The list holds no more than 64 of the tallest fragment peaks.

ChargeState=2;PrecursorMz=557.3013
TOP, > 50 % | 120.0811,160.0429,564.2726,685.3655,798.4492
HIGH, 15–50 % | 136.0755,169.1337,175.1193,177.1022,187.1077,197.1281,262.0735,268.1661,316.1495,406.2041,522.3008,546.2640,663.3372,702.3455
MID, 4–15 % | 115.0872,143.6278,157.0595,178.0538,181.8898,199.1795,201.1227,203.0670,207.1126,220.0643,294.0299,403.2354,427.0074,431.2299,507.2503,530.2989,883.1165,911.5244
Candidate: SDILYYLAR [confident]
Monoisotopic mass: 1112.5866 Da
Mass error: +1.3 ppm
Explained intensity: 32%
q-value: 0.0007
Observed mass: 1112.588 Da
Residues the ladder does not order: S1-D2, Y6-A8
Ions assigned:
m/z 136.08: imm(Y)
m/z 175.12: y1
m/z 203.07: b2
m/z 316.15: b3
m/z 522.30: y4
m/z 685.37: y5
m/z 798.45: y6
m/z 911.52: y7

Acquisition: Proteins were proteolysed with trypsin. Acquired on Orbitrap Fusion. Charge deconvolution was applied to those fragments whose charge was readable.